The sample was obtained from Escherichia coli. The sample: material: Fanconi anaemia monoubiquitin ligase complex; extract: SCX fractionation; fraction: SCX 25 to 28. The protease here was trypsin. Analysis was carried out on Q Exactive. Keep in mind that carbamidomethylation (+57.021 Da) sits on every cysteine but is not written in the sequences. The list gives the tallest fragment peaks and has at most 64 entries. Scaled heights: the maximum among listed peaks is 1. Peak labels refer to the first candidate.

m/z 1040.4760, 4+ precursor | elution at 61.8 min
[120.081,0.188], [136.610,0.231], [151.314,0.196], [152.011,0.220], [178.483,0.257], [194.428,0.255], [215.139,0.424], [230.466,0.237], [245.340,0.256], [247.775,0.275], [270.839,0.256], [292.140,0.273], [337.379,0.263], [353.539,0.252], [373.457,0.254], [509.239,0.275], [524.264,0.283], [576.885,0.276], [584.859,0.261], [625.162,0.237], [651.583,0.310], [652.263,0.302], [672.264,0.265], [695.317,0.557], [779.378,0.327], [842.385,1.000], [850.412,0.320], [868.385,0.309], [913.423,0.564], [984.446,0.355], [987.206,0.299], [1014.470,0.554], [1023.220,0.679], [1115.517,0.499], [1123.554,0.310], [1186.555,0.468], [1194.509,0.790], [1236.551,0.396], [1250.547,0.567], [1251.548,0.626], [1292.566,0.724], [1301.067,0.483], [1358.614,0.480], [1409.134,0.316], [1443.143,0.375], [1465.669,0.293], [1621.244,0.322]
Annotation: 120.081 immonium F, 509.239 y5, 695.317 y6, 842.385 y7, 850.412 b9, 913.423 y8, 1014.470 y9, 1115.517 y10, 1186.555 y11, 1250.547 b22++, 1292.566 b23-NH3++, 1301.067 b23++, 1443.143 b26-NH3++
Potential peptides:
#1 IGEVHDGAATM[Oxidation]DWMEQEQERGITITSAATTAFWSGM[Oxidation]AK	0.60
#2 IGEVHDGAATMDWM[Oxidation]EQEQERGITITSAATTAFWSGM[Oxidation]AK	0.30
Positional isomers that this scan does not fully resolve.
Source protein: Elongation factor G (fusA, P0A6N0); Protein's organism: Escherichia coli